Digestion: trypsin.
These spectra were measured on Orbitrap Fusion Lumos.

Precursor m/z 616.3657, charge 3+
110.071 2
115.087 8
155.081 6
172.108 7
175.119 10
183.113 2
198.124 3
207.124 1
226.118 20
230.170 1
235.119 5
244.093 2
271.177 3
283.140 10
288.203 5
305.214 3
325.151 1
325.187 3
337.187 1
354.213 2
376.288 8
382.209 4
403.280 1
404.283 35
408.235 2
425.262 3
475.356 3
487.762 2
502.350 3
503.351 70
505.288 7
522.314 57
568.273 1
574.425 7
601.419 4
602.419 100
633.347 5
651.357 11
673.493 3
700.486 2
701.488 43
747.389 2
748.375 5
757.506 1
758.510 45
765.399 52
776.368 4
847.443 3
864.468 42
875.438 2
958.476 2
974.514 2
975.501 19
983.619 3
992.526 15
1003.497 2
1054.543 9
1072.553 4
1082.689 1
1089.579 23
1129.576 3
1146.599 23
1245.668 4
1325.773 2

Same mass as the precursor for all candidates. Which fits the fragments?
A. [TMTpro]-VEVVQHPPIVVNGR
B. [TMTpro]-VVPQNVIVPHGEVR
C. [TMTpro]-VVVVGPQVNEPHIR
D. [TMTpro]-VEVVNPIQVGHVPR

(C)

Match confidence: 99%
What each peak is:
  110.071 H immonium
  155.081 int GP
  175.119 y(1)+
  198.124 int PQ-CO
  207.124 int PH-CO
  226.118 int PQ
  235.119 int PH
  244.093 int NE
  271.177 y(2)-NH3+
  283.140 int GPQ
  288.203 y(2)+
  305.214 whole tag
  325.187 int PQV
  376.288 a(1)+
  382.209 int VGPQ
  404.283 b(1)+
  408.235 y(3)-NH3+
  425.262 y(3)+
  475.356 a(2)+
  487.762 y(8)-H2O++
  503.351 b(2)+
  505.288 y(4)-NH3+
  522.314 y(4)+
  568.273 int PQVNE
  574.425 a(3)+
  602.419 b(3)+
  633.347 y(5)-H2O+
  651.357 y(5)+
  673.493 a(4)+
  701.488 b(4)+
  747.389 y(6)-H2O+
  748.375 y(6)-NH3+
  758.510 b(5)+
  765.399 y(6)+
  847.443 y(7)-NH3+
  864.468 y(7)+
  974.514 y(8)-H2O+
  975.501 y(8)-NH3+
  983.619 b(7)+
  992.526 y(8)+
  1072.553 y(9)-NH3+
  1082.689 b(8)+
  1089.579 y(9)+
  1129.576 y(10)-NH3+
  1146.599 y(10)+
  1245.668 y(11)+
  1325.773 b(10)+